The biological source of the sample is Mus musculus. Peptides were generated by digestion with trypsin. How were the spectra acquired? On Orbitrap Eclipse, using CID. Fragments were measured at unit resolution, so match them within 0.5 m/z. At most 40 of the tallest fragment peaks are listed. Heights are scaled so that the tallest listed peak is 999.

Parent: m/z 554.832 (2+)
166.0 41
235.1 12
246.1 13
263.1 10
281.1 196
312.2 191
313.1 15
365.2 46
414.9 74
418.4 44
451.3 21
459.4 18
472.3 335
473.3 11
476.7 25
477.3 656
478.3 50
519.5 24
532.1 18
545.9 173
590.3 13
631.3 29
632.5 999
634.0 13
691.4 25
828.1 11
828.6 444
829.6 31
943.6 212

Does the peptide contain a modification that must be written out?
Yes - a TMTpro tag on the N-terminus.

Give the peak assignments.
632.5 b3
477.3 y4
828.6 b5
943.6 b6
281.1 y2
545.9 precursor-H2O 2+
478.3 y4 isotope
418.4 b1
829.6 b5 isotope
691.4 y6
519.5 b2

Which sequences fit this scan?
[TMTpro]-ITLPVDF - very high

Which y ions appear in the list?
y2, y4 and y6.

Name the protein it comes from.
Phosphoglycerate kinase 1 (Pgk1, P09411), residues 280 to 286; the same sequence is also encoded elsewhere (other genes: 1).

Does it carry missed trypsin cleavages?
None present.

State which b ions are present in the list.
b1, b2, b3, b5 and b6.